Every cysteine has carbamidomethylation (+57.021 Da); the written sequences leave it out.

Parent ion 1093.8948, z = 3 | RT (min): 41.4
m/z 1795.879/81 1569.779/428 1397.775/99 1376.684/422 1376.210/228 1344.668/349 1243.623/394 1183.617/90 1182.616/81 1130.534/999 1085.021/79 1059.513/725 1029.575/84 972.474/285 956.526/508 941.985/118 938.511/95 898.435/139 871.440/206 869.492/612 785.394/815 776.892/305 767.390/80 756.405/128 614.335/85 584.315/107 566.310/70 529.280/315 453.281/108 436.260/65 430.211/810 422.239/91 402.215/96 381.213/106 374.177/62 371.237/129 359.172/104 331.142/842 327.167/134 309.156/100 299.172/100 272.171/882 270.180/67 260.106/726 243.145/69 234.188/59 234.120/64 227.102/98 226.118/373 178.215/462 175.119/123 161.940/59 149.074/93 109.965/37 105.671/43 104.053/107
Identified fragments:
175.119: y1
272.171: y2
371.237: y3
614.335: y5
871.440: y7
972.474: y8
1059.513: y9
1130.534: y10
1243.623: y11
1344.668: y12
1569.779: y14
785.394: y14++
1795.879: y16
898.435: y16++
1376.210: y25++
260.106: b2
331.142: b3
430.211: b4
529.280: b5
1397.775: b13
776.892: y14-NH3++
402.215: a4
226.118: internal-PQ
227.102: internal-PE
243.145: internal-NK
270.180: internal-AVV
299.172: internal-QAV
309.156: internal-PQT-H2O
327.167: internal-PQT
453.281: internal-PLNK
584.315: internal-PLNKM
104.053: imm M
Candidate peptides:
- MQAVVPLNKMTAISPEPQTLASTEQNEVPR	99%
Mods: none
Elemental formula: C140H235N39O47S2
Calculated monoisotopic mass: 3278.6639 Da
Backbone bonds with an ion: 17 of 29
Observed mass: 3278.663 Da
Order taken from the database: M1-Q2, P6-I13, P15-E16, P17-Q18, E24-Q25, N26-E27

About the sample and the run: Experimental condition: run type: standard; material: synthetic tryptic peptide pool. Note that the data were acquired on Orbitrap Fusion ETD with HCD fragmentation. The peptides are synthetic standards.